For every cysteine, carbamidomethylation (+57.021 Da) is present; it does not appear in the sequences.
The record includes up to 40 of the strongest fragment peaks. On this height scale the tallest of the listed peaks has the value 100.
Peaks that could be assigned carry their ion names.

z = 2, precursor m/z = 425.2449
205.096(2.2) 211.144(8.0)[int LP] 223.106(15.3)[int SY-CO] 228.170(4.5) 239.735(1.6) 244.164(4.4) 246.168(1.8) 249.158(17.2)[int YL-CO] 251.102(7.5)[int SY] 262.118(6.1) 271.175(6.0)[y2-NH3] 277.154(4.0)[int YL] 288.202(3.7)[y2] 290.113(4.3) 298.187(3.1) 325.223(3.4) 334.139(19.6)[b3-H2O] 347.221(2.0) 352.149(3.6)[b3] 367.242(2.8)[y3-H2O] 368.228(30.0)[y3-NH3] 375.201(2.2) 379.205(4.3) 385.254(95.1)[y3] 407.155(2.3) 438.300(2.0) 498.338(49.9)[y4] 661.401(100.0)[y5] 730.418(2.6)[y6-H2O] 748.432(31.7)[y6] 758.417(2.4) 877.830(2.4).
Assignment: TSYLPLR, probability 0.99
PTMs: none
Calculated mass: 848.4756 Da
Precursor error: -0.4 ppm
Bond coverage: 5 of 6
Precursor neutral mass: 848.475 Da
Termini: one end was not made by the enzyme
Order not fixed by the main ion series: L6-R7

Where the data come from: Species in the dataset: Synechococcus sp. and Picosynechococcus sp. PCC 7002. The sample: strain: PCC 7002; material: cells; medium: A+ medium, 37 °C, continuous light; treatment: biotin-phenol 2.5 mM 30 min then H2O2 10 mM 1 min (APEX2 labelling); extract: streptavidin enrichment of biotinylated proteins, on-bead trypsin digest. Protease: trypsin. Spectra were acquired on Q Exactive HF-X. Processing: isotope clusters collapsed and converted to charge 1; other peaks left as measured.